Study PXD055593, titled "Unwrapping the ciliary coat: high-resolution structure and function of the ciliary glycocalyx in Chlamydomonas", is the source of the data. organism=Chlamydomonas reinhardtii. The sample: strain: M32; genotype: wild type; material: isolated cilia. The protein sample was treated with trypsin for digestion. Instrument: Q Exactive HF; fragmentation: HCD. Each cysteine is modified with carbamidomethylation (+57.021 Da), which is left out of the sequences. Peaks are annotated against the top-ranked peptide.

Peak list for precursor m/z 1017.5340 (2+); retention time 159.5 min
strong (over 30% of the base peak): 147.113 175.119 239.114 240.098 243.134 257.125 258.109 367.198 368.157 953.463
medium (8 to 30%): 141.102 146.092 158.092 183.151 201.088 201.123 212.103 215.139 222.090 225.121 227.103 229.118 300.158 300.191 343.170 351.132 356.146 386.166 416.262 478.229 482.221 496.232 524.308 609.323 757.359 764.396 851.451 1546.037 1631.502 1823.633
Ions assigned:
ion	m/z
y1 +K	147.113
y3 +GY	367.198
y5 +IE	609.323
y7 +LE	851.451
b2 +EQ	258.109
b3 +Q	386.166
y4-H2O	478.229
b2-H2O	240.098
b3-H2O	368.157
IEG internal	300.158
SLV internal	300.191
Proposed sequence: EQQQQELSLVLEIEGYK (very likely, 90%)
Error: +10.7 ppm; Backbone bonds with an ion: 6 of 16; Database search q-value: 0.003; Observed mass: 2033.053 Da; Order taken from the database: E1-Q2, Q4-V10, L11-E12, I13-E14, G15-Y16